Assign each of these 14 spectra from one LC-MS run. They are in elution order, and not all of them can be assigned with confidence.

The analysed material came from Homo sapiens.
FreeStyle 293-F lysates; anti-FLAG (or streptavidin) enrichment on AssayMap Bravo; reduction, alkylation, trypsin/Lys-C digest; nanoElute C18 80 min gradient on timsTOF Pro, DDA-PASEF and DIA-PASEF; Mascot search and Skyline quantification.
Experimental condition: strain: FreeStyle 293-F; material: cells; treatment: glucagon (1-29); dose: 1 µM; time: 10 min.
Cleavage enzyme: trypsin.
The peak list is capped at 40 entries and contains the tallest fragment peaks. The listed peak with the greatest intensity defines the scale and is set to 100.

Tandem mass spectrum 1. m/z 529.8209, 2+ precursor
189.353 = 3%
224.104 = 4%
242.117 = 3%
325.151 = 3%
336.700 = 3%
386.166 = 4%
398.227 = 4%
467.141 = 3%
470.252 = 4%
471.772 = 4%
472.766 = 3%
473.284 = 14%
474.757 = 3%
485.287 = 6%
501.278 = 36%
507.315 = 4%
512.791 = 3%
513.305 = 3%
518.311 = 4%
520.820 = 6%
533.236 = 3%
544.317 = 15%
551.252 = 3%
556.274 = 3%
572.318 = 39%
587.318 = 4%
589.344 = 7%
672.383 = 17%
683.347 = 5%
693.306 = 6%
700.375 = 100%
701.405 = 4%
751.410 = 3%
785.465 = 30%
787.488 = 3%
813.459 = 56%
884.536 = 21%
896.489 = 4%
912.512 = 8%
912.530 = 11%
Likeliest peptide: (+57.02)-RSTVAQLVK
Match confidence: outside chance, 25%
Competing matches: anything else, favoured, 75%
Fragment matches: 398.227: b(7)-H2O++ | 473.284: a(4) | 501.278: b(4) | 520.820: precursor-H2O++ | 544.317: a(5) | 572.318: b(5) | 672.383: a(6) | 683.347: b(6)-NH3 | 700.375: b(6) | 785.465: a(7) | 813.459: b(7) | 884.536: a(8) | 912.530: b(8)

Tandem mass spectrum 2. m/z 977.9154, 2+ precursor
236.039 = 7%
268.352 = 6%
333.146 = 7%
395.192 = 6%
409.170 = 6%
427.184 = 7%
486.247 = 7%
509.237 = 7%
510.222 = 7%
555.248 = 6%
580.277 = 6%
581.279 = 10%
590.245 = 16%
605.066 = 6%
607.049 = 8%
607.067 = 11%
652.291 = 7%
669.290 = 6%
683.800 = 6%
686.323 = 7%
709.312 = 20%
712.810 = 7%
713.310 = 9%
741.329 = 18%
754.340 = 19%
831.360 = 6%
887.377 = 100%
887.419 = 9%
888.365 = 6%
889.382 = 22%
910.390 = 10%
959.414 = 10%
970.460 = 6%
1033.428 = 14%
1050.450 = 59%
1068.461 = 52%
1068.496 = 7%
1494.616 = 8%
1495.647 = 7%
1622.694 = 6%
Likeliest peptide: none found

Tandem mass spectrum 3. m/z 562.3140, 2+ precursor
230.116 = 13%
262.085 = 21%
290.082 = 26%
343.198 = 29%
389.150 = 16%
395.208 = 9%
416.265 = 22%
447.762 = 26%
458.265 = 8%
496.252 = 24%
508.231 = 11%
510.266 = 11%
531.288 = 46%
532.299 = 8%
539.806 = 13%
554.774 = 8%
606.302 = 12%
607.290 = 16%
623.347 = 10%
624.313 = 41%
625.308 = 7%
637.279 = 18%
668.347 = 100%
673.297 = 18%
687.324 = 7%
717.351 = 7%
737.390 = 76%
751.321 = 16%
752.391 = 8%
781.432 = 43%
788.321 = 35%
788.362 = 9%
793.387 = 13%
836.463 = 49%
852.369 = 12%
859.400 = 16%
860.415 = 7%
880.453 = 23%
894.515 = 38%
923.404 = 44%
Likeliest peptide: (+57.02)-TALIHDGLAR
Match confidence: outside chance, 35%
Competing matches: anything else, favoured, 65%
Fragment matches: 230.116: b(2) | 343.198: b(3) | 416.265: y(4) | 447.762: y(8)++ | 531.288: y(5) | 668.347: y(6) | 781.432: y(7) | 894.515: y(8)

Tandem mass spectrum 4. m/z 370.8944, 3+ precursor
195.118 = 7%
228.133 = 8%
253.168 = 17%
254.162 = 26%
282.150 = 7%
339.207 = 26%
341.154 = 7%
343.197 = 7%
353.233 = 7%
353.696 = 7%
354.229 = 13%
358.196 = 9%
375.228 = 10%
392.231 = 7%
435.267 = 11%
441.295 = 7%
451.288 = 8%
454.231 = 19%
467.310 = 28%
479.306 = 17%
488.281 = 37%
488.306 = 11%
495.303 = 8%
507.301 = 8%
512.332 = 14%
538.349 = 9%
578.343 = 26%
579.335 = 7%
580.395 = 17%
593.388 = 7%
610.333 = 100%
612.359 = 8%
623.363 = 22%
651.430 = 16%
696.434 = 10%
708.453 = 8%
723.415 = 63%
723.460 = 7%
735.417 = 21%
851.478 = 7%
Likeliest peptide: (+57.02)-AIRPQIDLK
Match confidence: outside chance, 30%
Competing matches: anything else, favoured, 70%
Fragment matches: 358.196: y(3)-NH3 | 375.228: y(3) | 435.267: y(7)++ | 467.310: a(4) | 488.306: y(4) | 495.303: b(4) | 623.363: b(5) | 851.478: b(7)

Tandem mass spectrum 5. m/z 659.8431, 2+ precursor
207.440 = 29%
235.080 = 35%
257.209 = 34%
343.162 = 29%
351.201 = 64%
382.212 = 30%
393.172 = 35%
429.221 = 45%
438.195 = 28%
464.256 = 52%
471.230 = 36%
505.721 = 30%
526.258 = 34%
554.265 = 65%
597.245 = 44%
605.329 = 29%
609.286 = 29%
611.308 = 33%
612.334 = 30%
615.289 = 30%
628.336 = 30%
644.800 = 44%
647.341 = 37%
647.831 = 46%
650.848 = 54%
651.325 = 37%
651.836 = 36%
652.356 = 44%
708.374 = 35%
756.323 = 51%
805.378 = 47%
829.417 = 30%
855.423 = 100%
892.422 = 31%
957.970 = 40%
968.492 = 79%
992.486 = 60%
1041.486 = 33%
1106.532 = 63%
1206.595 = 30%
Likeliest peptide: none found

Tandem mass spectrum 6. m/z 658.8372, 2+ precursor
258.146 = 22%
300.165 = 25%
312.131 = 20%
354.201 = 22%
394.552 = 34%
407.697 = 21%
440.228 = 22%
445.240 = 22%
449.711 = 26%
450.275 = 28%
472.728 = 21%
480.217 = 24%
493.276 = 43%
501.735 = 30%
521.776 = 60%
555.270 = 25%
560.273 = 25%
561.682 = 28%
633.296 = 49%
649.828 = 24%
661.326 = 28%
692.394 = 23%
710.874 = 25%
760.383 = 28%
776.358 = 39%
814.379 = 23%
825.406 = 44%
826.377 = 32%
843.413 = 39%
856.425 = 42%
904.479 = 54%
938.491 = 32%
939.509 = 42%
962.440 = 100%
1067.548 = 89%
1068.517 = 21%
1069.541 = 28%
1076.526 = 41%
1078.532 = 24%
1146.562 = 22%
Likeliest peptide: LQIWDTAGQER
Match confidence: favoured, 75%
Competing matches: anything else, outside chance, 25%
Fragment matches: 560.273: y(5) | 649.828: precursor-H2O++ | 661.326: y(6) | 776.358: y(7) | 962.440: y(8)

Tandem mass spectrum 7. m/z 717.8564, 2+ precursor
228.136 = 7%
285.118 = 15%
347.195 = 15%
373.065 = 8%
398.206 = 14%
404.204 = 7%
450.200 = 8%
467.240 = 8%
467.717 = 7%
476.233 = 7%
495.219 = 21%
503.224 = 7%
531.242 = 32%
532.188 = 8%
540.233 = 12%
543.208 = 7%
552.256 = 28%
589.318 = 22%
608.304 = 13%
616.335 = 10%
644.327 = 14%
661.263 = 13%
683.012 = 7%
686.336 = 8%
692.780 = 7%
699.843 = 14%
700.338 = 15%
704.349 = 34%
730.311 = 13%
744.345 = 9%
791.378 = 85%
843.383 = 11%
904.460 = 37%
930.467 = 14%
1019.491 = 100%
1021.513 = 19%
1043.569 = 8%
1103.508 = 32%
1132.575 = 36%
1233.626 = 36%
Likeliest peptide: unassigned

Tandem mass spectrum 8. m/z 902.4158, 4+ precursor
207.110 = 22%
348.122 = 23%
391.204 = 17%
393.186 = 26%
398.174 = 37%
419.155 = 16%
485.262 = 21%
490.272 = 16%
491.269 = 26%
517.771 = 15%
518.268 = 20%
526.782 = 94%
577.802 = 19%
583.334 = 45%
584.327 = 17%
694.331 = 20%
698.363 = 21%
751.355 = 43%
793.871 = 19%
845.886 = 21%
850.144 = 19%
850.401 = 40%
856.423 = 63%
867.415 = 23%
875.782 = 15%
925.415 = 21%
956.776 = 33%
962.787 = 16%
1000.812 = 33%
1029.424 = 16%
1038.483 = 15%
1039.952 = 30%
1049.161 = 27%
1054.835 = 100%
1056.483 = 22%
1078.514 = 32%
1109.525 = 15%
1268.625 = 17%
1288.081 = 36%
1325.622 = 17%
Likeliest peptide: unassigned

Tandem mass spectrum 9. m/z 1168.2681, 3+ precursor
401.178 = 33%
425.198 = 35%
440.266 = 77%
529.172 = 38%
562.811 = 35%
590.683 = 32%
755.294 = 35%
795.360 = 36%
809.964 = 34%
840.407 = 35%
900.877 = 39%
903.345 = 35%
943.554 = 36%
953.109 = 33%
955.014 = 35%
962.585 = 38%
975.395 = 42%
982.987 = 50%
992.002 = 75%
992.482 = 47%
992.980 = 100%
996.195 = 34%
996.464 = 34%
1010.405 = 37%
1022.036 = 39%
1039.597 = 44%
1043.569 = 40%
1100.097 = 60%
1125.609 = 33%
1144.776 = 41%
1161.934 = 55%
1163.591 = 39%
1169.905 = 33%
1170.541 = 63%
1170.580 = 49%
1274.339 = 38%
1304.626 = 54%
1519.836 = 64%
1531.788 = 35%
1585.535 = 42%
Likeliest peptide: VSGEEELHTGPPAPQGPLSVPQGLPTQSLASPPAR via the M+1 peak
Match confidence: outside chance, 35%
Competing matches: VSGEEELHTGPPAPQ(+0.98)GPLSVPQGLPTQSLASPPAR, outside chance, 20%; anything else, uncertain, 45%
Fragment matches (first sequence): 440.266: y(4) | 562.811: y(11)++ | 809.964: y(16)++ | 992.002: b(20)++ | 1161.934: precursor-H2O+++ | 1304.626: b(13) | 1519.836: y(15) | 1531.788: b(31)++

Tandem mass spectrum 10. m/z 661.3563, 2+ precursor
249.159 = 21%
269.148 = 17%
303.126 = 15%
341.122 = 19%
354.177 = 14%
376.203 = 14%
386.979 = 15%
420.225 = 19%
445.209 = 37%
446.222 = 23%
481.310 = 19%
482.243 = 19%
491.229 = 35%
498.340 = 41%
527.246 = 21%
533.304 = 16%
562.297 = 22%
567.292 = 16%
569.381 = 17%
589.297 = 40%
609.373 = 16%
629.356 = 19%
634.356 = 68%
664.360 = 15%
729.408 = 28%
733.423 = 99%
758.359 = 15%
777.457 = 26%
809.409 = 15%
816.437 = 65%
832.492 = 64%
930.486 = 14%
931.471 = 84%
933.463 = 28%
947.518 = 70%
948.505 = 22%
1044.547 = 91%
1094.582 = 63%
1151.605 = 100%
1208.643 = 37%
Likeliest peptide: (+57.02)-IGFDVVTLSGTR
Match confidence: favoured, 75%
Competing matches: anything else, outside chance, 25%
Fragment matches: 420.225: y(4) | 533.304: y(5) | 567.292: y(11)-H2O++ | 589.297: b(5) | 634.356: y(6) | 733.423: y(7) | 832.492: y(8) | 930.486: y(9)-NH3 | 947.518: y(9) | 1094.582: y(10) | 1151.605: y(11)

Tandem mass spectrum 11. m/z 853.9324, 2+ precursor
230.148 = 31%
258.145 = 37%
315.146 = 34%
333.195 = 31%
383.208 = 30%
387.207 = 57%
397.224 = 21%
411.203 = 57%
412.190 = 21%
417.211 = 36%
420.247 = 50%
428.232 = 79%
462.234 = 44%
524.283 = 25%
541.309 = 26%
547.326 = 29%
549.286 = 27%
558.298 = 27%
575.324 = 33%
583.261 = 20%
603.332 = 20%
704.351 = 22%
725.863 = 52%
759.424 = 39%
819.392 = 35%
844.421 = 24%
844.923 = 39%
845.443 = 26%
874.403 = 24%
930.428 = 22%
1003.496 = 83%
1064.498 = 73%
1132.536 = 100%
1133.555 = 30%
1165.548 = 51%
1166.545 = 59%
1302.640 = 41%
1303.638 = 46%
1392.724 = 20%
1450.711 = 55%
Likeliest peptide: (+57.02)-LSFGLEDEPLETATK
Match confidence: favoured, 70%
Competing matches: anything else, outside chance, 30%
Fragment matches: 230.148: a(2) | 258.145: b(2) | 387.207: b(3)-H2O | 420.247: y(4) | 462.234: b(4) | 547.326: a(5) | 549.286: y(5) | 575.324: b(5) | 704.351: b(6) | 759.424: y(7) | 819.392: b(7) | 844.923: precursor-H2O++ | 930.428: b(8)-H2O | 1003.496: y(9) | 1132.536: y(10) | 1302.640: y(12) | 1303.638: y(12) iso1

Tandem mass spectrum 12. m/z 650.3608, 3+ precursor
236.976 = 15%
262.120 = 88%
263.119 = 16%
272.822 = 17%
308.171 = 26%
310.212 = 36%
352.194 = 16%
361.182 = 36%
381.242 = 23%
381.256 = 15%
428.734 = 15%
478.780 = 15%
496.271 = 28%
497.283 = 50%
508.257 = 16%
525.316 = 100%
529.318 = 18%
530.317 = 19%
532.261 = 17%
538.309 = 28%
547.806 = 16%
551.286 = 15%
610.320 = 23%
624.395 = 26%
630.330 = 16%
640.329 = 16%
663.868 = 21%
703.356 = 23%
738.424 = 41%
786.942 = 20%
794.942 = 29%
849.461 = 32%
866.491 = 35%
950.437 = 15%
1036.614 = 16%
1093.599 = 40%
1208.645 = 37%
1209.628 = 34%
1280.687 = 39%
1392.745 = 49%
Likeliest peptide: (+57.02)-FGVPVIADGGIQNVGHIAK
Match confidence: favoured, 70%
Competing matches: anything else, outside chance, 30%
Fragment matches: 262.120: b(2) | 308.171: internal-GHI | 310.212: internal-PVI | 361.182: b(3) | 525.316: y(5) | 640.329: y(13)++ | 738.424: y(7) | 794.942: y(16)++ | 849.461: y(8)-NH3 | 866.491: y(8) | 1093.599: y(11) | 1208.645: y(12) | 1392.745: y(14)

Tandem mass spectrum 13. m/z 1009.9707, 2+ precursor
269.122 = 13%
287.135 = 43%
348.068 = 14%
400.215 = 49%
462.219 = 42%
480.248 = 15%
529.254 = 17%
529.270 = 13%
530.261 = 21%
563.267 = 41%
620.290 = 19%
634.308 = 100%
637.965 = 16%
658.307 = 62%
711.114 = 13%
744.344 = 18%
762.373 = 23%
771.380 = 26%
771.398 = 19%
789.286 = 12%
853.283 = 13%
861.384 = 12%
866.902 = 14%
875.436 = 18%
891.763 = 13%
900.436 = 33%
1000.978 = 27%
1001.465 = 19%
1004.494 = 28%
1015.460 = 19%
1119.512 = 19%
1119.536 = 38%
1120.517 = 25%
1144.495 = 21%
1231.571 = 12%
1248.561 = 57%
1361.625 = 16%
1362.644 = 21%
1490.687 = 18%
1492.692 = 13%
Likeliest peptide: (+57.02)-TQLEELEDELQATEDAK
Match confidence: favoured, 75%
Competing matches: anything else, outside chance, 25%
Fragment matches: 269.122: b(2)-H2O | 287.135: b(2) | 400.215: b(3) | 462.219: y(4) | 529.254: b(4) | 563.267: y(5) | 634.308: y(6) | 658.307: b(5) | 744.344: y(7)-H2O | 762.373: y(7) | 771.380: b(6) | 866.902: y(15)++ | 875.436: y(8) | 900.436: b(7) | 1000.978: precursor-H2O++ | 1001.465: precursor-NH3++ | 1004.494: y(9) | 1015.460: b(8) | 1119.512: y(10) | 1120.517: y(10) iso1 | 1144.495: b(9) | 1248.561: y(11) | 1361.625: y(12) | 1490.687: y(13)

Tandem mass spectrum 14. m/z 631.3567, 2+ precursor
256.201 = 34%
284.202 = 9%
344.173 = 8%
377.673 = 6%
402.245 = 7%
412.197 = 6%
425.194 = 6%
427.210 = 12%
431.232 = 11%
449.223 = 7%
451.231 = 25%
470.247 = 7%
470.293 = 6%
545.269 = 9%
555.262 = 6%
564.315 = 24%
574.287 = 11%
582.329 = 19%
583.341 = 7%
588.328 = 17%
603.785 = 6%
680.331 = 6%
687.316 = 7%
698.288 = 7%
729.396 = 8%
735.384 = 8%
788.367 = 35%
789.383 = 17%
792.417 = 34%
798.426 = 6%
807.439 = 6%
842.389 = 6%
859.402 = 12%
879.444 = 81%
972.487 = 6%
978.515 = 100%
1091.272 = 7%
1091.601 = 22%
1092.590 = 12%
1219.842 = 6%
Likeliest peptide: (+57.02)-LLVSGFWGVAR
Match confidence: probable, 85%
Competing matches: anything else, outside chance, 15%
Intensity explained: 50%
Backbone bonds with an ion: 7 of 10
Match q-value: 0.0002
Order taken from the database: G8-R11
Fragment matches: 256.201: a(2) | 284.202: b(2) | 402.245: y(4) | 470.293: b(4) | 588.328: y(5) | 735.384: y(6) | 792.417: y(7) | 879.444: y(8) | 978.515: y(9) | 1091.601: y(10)